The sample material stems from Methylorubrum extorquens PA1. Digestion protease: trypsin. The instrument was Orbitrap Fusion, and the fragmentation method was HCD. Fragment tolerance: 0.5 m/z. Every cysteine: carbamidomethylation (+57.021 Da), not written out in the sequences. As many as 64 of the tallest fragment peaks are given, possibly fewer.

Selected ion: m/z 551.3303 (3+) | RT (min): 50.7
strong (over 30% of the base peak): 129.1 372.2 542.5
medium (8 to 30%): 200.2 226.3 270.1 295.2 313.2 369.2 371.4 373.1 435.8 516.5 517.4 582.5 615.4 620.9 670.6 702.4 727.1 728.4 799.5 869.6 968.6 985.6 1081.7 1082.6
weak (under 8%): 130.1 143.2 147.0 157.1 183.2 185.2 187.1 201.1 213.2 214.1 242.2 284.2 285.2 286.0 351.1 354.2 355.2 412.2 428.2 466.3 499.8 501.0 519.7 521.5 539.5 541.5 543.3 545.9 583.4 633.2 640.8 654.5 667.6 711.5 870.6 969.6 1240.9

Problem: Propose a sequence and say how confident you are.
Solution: {"AKLVAALDAALKDPGAK": 0.99}

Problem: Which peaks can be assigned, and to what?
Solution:
129.1 → y1-18
147.0 → y1
157.1 → b3^2
183.2 → b2-17
200.2 → b2
242.2 → b5^2
295.2 → b3-18
313.2 → b3
354.2 → y4-18
372.2 → y4
373.1 → y4 isotope
412.2 → b4
435.8 → y9^2
466.3 → b5-17
615.4 → y6
620.9 → y13^2
640.8 → b13^2
667.6 → b7
670.6 → y14^2
711.5 → y7-17
727.1 → y15^2
728.4 → y7
799.5 → y8
985.6 → y10

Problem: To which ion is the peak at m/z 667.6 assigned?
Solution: It is b7 at m/z 667.6: the first 7 residues (AKLVAAL), charge 1+.

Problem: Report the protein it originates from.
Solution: Tripartite tricarboxylate transporter substrate binding protein BugD (TK0001_4763, A0A2N9AVN6), residues 266 to 282; the same sequence is also encoded elsewhere (other genes: 1).